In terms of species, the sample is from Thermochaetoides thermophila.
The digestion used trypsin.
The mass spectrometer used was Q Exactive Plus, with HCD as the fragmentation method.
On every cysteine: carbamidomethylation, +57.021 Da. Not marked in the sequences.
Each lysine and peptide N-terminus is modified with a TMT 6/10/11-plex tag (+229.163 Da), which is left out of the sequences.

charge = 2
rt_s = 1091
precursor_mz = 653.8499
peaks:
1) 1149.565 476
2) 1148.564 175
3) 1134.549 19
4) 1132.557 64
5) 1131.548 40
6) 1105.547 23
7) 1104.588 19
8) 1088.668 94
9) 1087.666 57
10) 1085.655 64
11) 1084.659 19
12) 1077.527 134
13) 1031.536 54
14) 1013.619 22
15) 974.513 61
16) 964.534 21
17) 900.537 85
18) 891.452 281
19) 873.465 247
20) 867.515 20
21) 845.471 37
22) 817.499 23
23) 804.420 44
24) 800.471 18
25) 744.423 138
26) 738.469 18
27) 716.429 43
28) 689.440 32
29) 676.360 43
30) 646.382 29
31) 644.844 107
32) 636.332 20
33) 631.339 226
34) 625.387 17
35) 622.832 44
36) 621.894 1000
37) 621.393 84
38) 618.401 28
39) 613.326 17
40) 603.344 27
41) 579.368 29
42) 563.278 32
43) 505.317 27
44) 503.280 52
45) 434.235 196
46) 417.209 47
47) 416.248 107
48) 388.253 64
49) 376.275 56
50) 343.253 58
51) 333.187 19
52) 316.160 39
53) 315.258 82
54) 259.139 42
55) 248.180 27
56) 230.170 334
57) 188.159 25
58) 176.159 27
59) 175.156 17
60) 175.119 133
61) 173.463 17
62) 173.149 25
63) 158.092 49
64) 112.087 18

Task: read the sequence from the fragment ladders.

Precursor at m/z 653.8499 and 2+, hence neutral mass 1305.685 Da.

y ladder, starting at 19.018 for water plus a proton, read from the C-terminus:
y1 175.119: +156.101 = R
y3 333.187: +158.068 = a gap that may be A + S, or G + T (this step gives no order)
y4 434.235: +101.048 = T
y5 563.278: +129.043 = E
y6 676.360: +113.082 = L/I
y7 804.420: +128.060 = Q
y8 891.452: +87.032 = S
What is left from the last y ion to MH+: 415.24 = W with the terminal +229.16

b-ion series, N-terminus onward, starting at 1.007 (a proton):
b1 416.248: +415.241 = W with the terminal +229.16
b2 503.280: +87.032 = S
b3 631.339: +128.059 = Q
b4 744.423: +113.084 = L/I
b5 873.465: +129.042 = E
b6 974.513: +101.048 = T
b7 1031.536: +57.023 = G
The gap from the last b ion to the whole peptide (MH+, less water) is 257.15, which corresponds to a gap that may be R + T (this step gives no order)

The complement of y 175.119 lies 101.04 from b 1031.536: T

Calculated mass 1305.688 Da; matched peptide WSQIETGTR. The ladders do not distinguish L from I.

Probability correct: 99%
Labelled peaks: imm. R-17 at 112.087, y1-17 at 158.092, y1 at 175.119, tag ion at 230.170, y2-17 at 259.139, y3-17 at 316.160, y3 at 333.187, a1 at 388.253, b1 at 416.248, y4-17 at 417.209, y4 at 434.235, b2 at 503.280, y5 at 563.278, a3 at 603.344, b3-18 at 613.326, b3 at 631.339, precursor-18^2 at 644.844, y6 at 676.360, a4 at 716.429, b4 at 744.423, y7 at 804.420, a5 at 845.471, b5 at 873.465, y8 at 891.452, b6 at 974.513, b7 at 1031.536
Probably mixed in: IM(+15.99)QALEK [z=2] - y1 at 376.275, y2 at 505.317, y3 at 618.401, y4 at 689.440, y5 at 817.499, y6 at 964.534